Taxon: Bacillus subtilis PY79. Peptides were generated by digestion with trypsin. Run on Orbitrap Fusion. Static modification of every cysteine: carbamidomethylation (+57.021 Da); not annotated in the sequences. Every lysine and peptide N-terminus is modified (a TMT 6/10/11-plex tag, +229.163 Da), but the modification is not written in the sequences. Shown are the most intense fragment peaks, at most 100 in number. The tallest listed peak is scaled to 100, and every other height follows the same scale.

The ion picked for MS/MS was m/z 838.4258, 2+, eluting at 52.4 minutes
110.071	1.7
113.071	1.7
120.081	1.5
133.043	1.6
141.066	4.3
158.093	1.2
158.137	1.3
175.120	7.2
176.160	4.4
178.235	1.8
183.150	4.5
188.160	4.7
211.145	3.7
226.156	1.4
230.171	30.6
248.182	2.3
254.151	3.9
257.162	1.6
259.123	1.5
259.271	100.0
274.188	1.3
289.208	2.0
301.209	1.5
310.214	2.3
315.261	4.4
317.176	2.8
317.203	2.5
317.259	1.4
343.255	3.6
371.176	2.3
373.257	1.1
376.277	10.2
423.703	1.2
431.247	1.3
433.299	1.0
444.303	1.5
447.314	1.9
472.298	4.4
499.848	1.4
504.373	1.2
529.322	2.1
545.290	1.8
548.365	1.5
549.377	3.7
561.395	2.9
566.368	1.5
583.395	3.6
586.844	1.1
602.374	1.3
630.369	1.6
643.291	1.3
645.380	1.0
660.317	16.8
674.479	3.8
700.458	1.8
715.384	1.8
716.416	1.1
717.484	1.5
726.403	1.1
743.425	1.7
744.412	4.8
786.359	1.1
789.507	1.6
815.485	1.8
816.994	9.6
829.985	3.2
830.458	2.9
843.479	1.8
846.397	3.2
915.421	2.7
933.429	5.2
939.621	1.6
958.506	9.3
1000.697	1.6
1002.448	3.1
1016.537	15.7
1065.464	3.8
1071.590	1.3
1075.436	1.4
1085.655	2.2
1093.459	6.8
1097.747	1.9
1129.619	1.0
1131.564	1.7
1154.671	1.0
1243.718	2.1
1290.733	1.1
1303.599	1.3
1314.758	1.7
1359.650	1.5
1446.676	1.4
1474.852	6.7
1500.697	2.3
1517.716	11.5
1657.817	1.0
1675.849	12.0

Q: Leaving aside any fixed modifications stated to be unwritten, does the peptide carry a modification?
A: No.

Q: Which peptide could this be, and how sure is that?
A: SNNDWSCPIVVR
Confidence: confident, 99%
Alternatives: none in contention

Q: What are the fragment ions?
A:
* 133.043 = imm C(cam)
* 158.093 = y1-NH3
* 175.120 = y1
* 230.171 = tag ion
* 257.162 = y2-NH3
* 274.188 = y2
* 289.208 = a1
* 310.214 = int(PIV)
* 317.203 = b1
* 371.176 = int(CPI)
* 373.257 = y3
* 431.247 = b2
* 545.290 = b3
* 566.368 = y5-NH3
* 583.395 = y5
* 643.291 = b4-NH3
* 660.317 = b4
* 726.403 = y6-NH3
* 743.425 = y6
* 830.458 = y7
* 846.397 = b5
* 915.421 = b6-H2O
* 933.429 = b6
* 1016.537 = y8
* 1065.464 = a7
* 1093.459 = b7
* 1131.564 = y9
* 1303.599 = b9
* 1359.650 = y11
* 1675.849 = parent

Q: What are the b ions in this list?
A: b1, b2, b3, b4, b5, b6, b7 and b9.